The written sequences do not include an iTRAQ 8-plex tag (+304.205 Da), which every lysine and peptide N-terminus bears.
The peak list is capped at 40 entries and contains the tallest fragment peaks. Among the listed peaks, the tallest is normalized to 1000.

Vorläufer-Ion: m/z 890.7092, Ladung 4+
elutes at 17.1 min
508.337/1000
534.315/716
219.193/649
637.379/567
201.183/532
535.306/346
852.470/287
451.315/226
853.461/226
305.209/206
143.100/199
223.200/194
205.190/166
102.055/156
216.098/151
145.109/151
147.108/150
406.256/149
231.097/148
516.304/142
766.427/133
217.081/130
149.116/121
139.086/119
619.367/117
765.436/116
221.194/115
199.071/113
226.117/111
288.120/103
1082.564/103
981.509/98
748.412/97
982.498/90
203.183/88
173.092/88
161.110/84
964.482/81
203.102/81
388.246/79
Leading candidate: TQPPQSADKTEEGASEAAATESQEGK - highly likely
PTMs: only the fixed ones; Molecular formula: C127[13C]21H243N40[15N]3O57; Calculated mass: 3558.8054 Da; Source protein: Uridine diphosphate glucose pyrophosphatase NUDT14 (A0A3Q1EIV4); Protein positions: 59-84; Species: Acanthochromis polyacanthus; Precursor neutral mass: 3558.808 Da
Labelled peaks:
102.055  imm. E
173.092  int(AT)
199.071  int(SE-H2O)
203.102  int(TE-CO)
216.098  int(QS)
217.081  int(SE)
226.117  int(QP)
231.097  int(TE)
288.120  int(ASE)
305.209  tag ion
406.256  b1
451.315  y1
508.337  y2
516.304  b2-H2O
534.315  b2
619.367  y3-H2O
637.379  y3
748.412  y4-NH3
765.436  y4
852.470  y5
964.482  y6-NH3
981.509  y6
1082.564  y7

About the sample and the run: Biological source: Acanthochromis polyacanthus. Whole brain proteins from AllPrep flow-through, acetone precipitated, urea lysis, trypsin digestion, Sep-Pak desalting, iTRAQ 8-plex labelling of pooled samples, SCX fractionation into 15 fractions, nanoLC-MS/MS on Q Exactive HF, positive mode, top-10 HCD, three technical replicates. Sample conditions: material: whole brain; time: juvenile, 5 weeks old; extract: protein, tryptic peptides, SCX fractionated; mixed channels: control and elevated CO2 (short-term, long-term, inter-generational) for sensitive and tolerant parental phenotypes. Digestion of the proteins employed trypsin. Tandem mass spectra were obtained on Q Exactive HF.